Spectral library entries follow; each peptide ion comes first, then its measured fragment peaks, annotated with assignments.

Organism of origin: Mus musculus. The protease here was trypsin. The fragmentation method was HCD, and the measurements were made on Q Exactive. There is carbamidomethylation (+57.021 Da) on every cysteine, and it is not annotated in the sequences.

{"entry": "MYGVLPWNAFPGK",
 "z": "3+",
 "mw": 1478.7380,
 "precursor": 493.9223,
 "Mz": [104.053,105.009,110.930,120.081,124.365,126.382,129.102,130.065,136.077,159.092,170.060,201.169,256.144,267.116,272.106,284.139,295.111,301.187,320.161,352.132,354.205,411.811,423.206,448.251,451.201,519.298,678.546,1465.414,1470.933],
 "rel": [21.0,8.9,10.0,26.2,10.3,9.0,31.0,56.8,14.8,50.6,15.8,13.0,10.9,25.5,10.6,16.6,19.1,100.0,16.1,21.2,10.7,13.8,12.0,15.6,14.5,14.8,12.8,13.0,12.1],
 "assignment": ["imm. M","","","imm. F","","","y1-H2O","","imm. Y","imm. W","","","int. PW-CO","a2","","int. PW","b2","y3","int. YGV","b3","","","a4","y4","b4","y5","","",""]}
How sure: 0.99

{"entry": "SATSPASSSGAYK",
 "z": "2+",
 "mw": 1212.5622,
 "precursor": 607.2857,
 "Mz": [84.045,84.081,86.097,92.167,101.071,120.081,129.103,130.087,131.082,147.113,157.097,159.077,171.077,175.119,189.087,205.102,214.120,216.098,233.097,240.135,242.114,260.124,294.181,297.157,310.178,315.165,329.147,369.176,387.188,434.214,590.333,591.315,619.316,653.310,770.366,829.453,867.424,954.447,958.492,982.469],
 "rel": [19.4,38.8,21.8,22.4,31.7,17.0,83.7,17.7,36.2,43.0,19.0,50.2,40.1,23.1,18.0,30.6,13.7,20.0,15.1,38.3,30.3,15.1,40.7,19.8,15.2,16.8,44.5,15.8,22.2,64.8,64.9,100.0,24.4,20.3,15.0,68.4,80.0,21.9,25.0,27.2],
 "assignment": ["","imm. K-NH3","","","","","y1-H2O","y1-NH3","a2","y1","","b2","","","","","","int. SGA","","","b3-H2O","b3","","","y2","","b4-H2O","","","y9^2","","","","","y8","","y9","y10","",""]}
How sure: 0.90

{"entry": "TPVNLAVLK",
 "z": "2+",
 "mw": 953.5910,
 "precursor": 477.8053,
 "Mz": [70.066,72.081,74.060,84.045,84.081,86.097,92.169,101.071,102.055,110.072,120.081,129.102,130.087,136.076,143.118,147.113,169.134,171.113,173.129,175.119,183.113,185.129,185.165,197.129,199.108,201.124,207.113,226.154,228.135,244.165,260.197,301.130,315.203,398.241,427.279,517.804,529.346,657.430,729.461,756.501],
 "rel": [37.4,36.1,14.4,14.9,16.7,100.0,4.8,7.9,6.5,12.8,14.9,20.6,14.1,33.5,13.5,28.1,15.9,20.6,16.0,6.0,4.2,5.8,8.7,7.6,11.4,6.0,16.2,4.3,10.0,15.9,6.3,10.1,4.3,5.3,39.3,4.7,9.0,16.7,8.2,13.8],
 "assignment": ["imm. P","imm. V","a1","","imm. K-NH3","imm. L/I","","","","","","y1-H2O","y1-NH3","","","y1","int. PV-CO","a2","","","","int. LA","","int. PV","b2","","","","int. NL","","y2","","","int. VNLA","y8^2","","","y6","","y7"]}
How sure: 0.99